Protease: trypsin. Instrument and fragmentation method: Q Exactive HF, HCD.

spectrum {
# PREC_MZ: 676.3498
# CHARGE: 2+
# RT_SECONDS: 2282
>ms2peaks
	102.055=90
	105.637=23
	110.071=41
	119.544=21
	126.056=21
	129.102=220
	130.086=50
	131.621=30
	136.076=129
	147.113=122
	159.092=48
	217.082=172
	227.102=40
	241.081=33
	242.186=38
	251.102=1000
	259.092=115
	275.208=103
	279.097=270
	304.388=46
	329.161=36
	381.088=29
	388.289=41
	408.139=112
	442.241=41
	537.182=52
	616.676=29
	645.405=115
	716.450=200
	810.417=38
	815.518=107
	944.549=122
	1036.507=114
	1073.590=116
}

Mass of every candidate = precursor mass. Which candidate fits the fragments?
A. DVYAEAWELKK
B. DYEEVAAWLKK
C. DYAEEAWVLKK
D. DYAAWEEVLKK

Option: B; peptide: DYEEVAAWLKK.

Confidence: very high
Matched peaks: immonium E (102.055) | y1-H2O (129.102) | y1-NH3 (130.086) | immonium Y (136.076) | y1 (147.113) | immonium W (159.092) | internal EE-H2O (241.081) | internal LK (242.186) | a2 (251.102) | internal EE (259.092) | y2 (275.208) | b2 (279.097) | internal AAW (329.161) | y3 (388.289) | b3 (408.139) | b4 (537.182) | y5 (645.405) | y6 (716.450) | y7 (815.518) | y8 (944.549) | y9 (1073.590)